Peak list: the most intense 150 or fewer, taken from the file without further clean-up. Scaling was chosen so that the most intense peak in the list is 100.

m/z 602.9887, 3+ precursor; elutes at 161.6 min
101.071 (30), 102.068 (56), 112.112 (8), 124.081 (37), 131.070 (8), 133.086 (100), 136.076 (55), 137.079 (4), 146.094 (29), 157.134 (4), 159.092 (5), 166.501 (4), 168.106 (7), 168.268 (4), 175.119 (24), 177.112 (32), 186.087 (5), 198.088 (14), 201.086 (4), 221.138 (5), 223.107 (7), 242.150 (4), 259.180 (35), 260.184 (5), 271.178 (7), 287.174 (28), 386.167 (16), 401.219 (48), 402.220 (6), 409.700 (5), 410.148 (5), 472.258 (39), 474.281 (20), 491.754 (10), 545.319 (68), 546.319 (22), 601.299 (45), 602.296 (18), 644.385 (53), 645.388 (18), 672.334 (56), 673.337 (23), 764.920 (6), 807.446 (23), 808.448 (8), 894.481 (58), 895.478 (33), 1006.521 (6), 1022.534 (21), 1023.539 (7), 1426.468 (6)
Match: (+26.02)-FLNAEALQSYVAWLR
P(correct): 90%
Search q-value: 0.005; Protein: Myb-binding protein 1A (Mybbp1a, Q7TPV4); Position in protein: 395-409; Order not shown by the fragments: F1-L2, W13-L14
Matched peaks: 545.319 y4; 894.481 y7; 672.334 b6; 136.076 Y immonium; 644.385 y5; 401.219 b3; 601.299 b5; 472.258 b4; 259.180 a2; 895.478 y7 isotope; 101.071 Q immonium; 146.094 a1; 287.174 b2; 175.119 y1; 673.337 b6 isotope; 807.446 y6; 546.319 y4 isotope; 1022.534 y8; 474.281 y3; 645.388 y5 isotope; 386.167 int NAEA; 808.448 y6 isotope; 1023.539 y8 isotope; 271.178 y2-NH3; 402.220 b3 isotope; 260.184 a2 isotope; 186.087 int NA; 159.092 W immonium; 137.079 Y immonium isotope; 201.086 int AE; 242.150 int LQ

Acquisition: Sampled organism(s): Mus musculus. Sample conditions: strain: E14 embryonic stem cells; material: nuclear extract; genotype: endogenous N-terminal FLAG-HA-tagged Kat6b; treatment: FLAG affinity purification, bait KAT6B; extract: anti-FLAG pull-down eluate, in-gel trypsin digest. The protein sample was treated with trypsin for digestion. Instrument: Orbitrap Fusion Lumos (fragmentation by HCD).